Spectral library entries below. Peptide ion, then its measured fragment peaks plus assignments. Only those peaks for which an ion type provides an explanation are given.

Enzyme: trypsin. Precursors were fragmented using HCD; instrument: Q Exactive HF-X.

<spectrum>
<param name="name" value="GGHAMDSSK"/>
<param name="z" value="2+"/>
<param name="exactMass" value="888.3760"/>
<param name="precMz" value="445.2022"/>
<productMz>110.0730 129.1041 130.0881 147.1147 209.1072 216.1362 224.1166 234.1029 234.1474 252.1123 295.1548 321.1810 323.1504 379.1731 388.1785 416.6891 436.2000 454.1945 455.1772 567.2498 569.2169 638.2903 656.2471 743.2867</productMz>
<int>100 96 43 68 9 9 16 25 25 73 14 51 39 9 88 16 29 8 12 34 29 81 7 6</int>
<ann>"H immonium" "y(1)-H2O+" "y(1)-NH3+" "y(1)+" "internal HA" "y(2)-H2O+" "a(3)+" "b(3)-H2O+" "y(2)+" "b(3)+" "a(4)+" "y(3)+" "b(4)+" "y(7)-H2O++" "y(7)++" "y(8)++" "prec-H2O++" "b(5)+" "internal HAMD" "y(5)+" "b(6)+" "y(6)+" "b(7)+" "b(8)+"</ann>
</spectrum>
Chance of being right: 0.99